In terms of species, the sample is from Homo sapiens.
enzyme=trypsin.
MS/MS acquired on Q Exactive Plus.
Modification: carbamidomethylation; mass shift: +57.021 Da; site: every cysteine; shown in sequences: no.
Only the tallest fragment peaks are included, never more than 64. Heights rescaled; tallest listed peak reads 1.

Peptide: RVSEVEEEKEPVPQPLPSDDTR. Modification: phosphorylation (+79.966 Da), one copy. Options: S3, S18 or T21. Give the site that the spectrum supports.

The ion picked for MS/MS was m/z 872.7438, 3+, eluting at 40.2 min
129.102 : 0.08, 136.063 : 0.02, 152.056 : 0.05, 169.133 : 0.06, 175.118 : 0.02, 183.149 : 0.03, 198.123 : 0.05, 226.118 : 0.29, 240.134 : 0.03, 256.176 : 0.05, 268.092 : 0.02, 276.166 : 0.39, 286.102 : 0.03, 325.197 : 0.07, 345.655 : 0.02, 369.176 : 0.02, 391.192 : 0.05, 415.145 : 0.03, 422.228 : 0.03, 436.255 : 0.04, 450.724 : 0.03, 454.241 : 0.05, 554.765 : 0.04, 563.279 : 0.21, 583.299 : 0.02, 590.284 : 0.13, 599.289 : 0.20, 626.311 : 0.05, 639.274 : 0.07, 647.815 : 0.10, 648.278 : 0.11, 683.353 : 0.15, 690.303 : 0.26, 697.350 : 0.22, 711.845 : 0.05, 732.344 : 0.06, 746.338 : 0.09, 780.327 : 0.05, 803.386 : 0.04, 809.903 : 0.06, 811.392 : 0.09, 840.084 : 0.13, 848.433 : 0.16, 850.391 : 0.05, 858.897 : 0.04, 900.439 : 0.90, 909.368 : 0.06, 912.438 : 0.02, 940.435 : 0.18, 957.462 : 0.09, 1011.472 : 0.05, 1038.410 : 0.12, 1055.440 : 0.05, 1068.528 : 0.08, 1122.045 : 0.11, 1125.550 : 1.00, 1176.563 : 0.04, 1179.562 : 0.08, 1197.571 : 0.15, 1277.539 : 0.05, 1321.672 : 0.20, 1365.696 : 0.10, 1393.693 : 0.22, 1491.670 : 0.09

y6 at 690.303, y8 at 900.439 and y10 at 1125.550 can be explained by S3 but not by S18. S3, not T21, is consistent with y2 at 276.166, y8 at 900.439 and y10 at 1125.550. The modification lies on S3, hence RVS(+79.97)EVEEEKEPVPQPLPSDDTR.

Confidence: very high, 99%
Explained peaks: y1 175.118, int. PQ-CO 198.123, int. PQ 226.118, b2 256.176, y2 276.166, b3-H3PO4 325.197, y6^2 345.655, y3 391.192, int. PSDD 415.145, int. PQPL 436.255, y8^2 450.724, b4-H3PO4 454.241, y10-NH3^2 554.765, y10^2 563.279, b10-H3PO4^2 599.289, b10-H2O^2 639.274, b11-H3PO4^2 647.815, b10^2 648.278, y6 690.303, b12-H3PO4^2 697.350, b12^2 746.338, b6 780.327, y7 803.386, b14-H3PO4^2 809.903, b7-H3PO4 811.392, parent-H3PO4^3 840.084, b14^2 858.897, y8 900.439, b7 909.368, b8-H3PO4 940.435, y9-NH3 1011.472, b8 1038.410, b9-H3PO4 1068.528, b20-H3PO4^2 1122.045, y10 1125.550, b10-H3PO4 1197.571, b10-H2O 1277.539, y12 1321.672, b12-H3PO4 1393.693, b12 1491.670